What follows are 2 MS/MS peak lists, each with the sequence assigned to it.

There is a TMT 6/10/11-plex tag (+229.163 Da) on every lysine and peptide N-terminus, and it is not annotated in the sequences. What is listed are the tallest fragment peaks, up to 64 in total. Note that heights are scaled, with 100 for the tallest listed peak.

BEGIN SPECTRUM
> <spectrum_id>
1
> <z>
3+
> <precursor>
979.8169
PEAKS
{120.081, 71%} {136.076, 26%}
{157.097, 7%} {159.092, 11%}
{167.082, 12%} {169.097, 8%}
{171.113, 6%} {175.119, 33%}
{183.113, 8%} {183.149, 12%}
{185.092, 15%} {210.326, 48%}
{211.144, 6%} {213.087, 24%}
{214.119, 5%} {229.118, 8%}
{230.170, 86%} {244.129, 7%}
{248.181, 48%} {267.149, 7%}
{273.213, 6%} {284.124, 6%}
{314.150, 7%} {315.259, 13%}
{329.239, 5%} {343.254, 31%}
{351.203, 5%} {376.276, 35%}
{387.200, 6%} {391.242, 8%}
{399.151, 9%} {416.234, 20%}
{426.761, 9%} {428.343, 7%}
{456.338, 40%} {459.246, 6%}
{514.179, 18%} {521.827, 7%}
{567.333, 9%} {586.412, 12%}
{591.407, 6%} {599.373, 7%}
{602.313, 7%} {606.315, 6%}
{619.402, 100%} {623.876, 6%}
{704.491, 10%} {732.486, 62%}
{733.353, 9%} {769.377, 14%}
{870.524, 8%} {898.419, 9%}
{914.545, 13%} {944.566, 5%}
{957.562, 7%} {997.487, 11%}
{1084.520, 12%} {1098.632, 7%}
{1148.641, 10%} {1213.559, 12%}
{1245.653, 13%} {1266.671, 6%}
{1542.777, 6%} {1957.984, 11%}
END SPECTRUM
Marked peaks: {"120.081": "imm F", "136.076": "imm Y", "157.097": "int. PS-CO", "167.082": "int. PS-H2O", "175.119": "y1", "183.149": "int. IP-CO", "185.092": "int. PS", "211.144": "int. IP", "213.087": "int. PD", "229.118": "int. VE", "230.170": "intact tag", "284.124": "int. PDA", "315.259": "a1", "343.254": "b1", "399.151": "int. PDAD", "428.343": "a2", "456.338": "b2", "459.246": "y3", "514.179": "int. PDADD", "591.407": "a3", "606.315": "y4", "619.402": "b3", "704.491": "a4", "732.486": "b4", "769.377": "y5", "898.419": "y6", "944.566": "b6", "997.487": "y7", "1084.520": "y8", "1213.559": "y9", "1245.653": "b9"}
Peptide matches:
#1 LLYIPDADDPSFFESVEYFFHR with an M+1 precursor (prob. 99%)
Matched intensity: 65%

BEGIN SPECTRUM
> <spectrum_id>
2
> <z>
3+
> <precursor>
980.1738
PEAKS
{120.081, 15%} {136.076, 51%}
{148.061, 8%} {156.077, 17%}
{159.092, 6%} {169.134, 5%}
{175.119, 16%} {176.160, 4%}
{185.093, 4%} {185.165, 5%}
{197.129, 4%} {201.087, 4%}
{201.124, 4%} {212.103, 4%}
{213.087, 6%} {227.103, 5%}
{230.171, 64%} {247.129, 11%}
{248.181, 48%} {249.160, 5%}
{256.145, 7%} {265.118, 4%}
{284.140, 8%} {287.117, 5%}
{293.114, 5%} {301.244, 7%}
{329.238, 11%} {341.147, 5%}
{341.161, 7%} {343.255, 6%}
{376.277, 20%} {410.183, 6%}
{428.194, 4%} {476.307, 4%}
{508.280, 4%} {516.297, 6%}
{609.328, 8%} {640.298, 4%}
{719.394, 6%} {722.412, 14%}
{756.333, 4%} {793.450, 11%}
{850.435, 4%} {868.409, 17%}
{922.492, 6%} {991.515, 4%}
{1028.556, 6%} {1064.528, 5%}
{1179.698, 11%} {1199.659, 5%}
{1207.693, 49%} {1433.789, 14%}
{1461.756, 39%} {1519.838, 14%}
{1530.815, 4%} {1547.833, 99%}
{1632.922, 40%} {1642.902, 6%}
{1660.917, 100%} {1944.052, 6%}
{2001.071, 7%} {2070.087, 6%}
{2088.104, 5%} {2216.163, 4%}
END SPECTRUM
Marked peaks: {"120.081": "imm F", "136.076": "imm Y", "148.061": "y1", "159.092": "imm W", "201.087": "int. AE", "227.103": "int. PE", "230.171": "intact tag", "247.129": "y2", "256.145": "int. PW-CO", "265.118": "int. EY-CO", "284.140": "int. PW", "293.114": "int. EY", "301.244": "a1", "329.238": "b1", "341.147": "int. PEN", "341.161": "int. PWG", "428.194": "int. PWGS", "476.307": "b2", "719.394": "b4", "850.435": "b5", "1179.698": "a6", "1207.693": "b6", "1433.789": "b8", "1519.838": "a9", "1530.815": "b9-NH3", "1547.833": "b9", "1632.922": "a10", "1642.902": "b10-H2O", "1660.917": "b10", "1944.052": "b12", "2001.071": "b13", "2070.087": "b14-H2O", "2088.104": "b14", "2216.163": "b16"}
Peptide matches:
#1 VFNEMKPENIPWGSAGAEYIVE (prob. 99%)
Precursor mass error: +0.3 ppm
Matched intensity: 67%

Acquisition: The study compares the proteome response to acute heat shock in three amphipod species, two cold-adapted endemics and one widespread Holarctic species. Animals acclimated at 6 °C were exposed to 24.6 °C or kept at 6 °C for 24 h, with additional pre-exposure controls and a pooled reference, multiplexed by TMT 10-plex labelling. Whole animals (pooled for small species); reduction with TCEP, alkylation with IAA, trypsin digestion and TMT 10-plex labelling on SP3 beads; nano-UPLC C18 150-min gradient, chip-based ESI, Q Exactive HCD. Conditions of this sample: organism: Eulimnogammarus verrucosus; material: whole body; mixed conditions: heat shock (24.6 °C, 24 h), control 6 °C before and after exposition, pooled reference. Proteolysis: trypsin. Spectrometer: Q Exactive. The peak lists were processed by MaxQuant, which moves fragments of known charge to their 1+ m/z.